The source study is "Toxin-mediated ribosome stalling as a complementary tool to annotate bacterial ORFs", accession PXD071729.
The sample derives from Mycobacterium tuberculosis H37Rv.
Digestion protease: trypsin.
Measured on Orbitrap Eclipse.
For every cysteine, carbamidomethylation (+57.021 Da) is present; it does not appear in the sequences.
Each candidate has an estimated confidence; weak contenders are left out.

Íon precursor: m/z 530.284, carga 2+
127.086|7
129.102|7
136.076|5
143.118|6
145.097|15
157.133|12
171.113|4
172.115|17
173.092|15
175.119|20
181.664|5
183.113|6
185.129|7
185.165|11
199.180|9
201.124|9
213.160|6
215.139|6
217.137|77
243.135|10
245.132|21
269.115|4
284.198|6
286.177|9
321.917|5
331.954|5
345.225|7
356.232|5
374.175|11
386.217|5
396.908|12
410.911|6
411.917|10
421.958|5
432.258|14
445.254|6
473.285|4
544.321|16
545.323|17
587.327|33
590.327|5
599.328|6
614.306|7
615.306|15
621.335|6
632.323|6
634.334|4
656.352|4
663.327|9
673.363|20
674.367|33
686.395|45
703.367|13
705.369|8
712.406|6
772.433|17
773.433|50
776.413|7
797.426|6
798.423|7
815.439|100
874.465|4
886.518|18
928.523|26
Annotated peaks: 175.119 -> y1 +R | 345.225 -> y3 +GL | 473.285 -> y4 +Q | 587.327 -> y5 +N | 686.395 -> y6 +V | 815.439 -> y7 +E | 928.523 -> y8 +L | 245.132 -> b2 +ML | 374.175 -> b3 +E | 797.426 -> y7-18 | 217.137 -> a2 | 143.118 -> int. GL-28 | 171.113 -> int. GL | 215.139 -> int. LE-28 | 243.135 -> int. LE
Rank 1: MLEVNQGLR (prob. 99%)
PTMs: none | Calculated mass: 1058.5543 Da | Intensity explained: 43% | Cleavages seen: 7 of 8 | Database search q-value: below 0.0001 | From protein: ESX-5 secretion system protein EccA5 (eccA5, P9WPI1) | Residues: 469-477 | Neutral mass: 1058.553 Da
Likely also present: TAIVEGLAQR [z=2] - 173.092 -> b2 | 286.177 -> b3 | 544.321 -> y5 | 673.363 -> y6 | 772.433 -> y7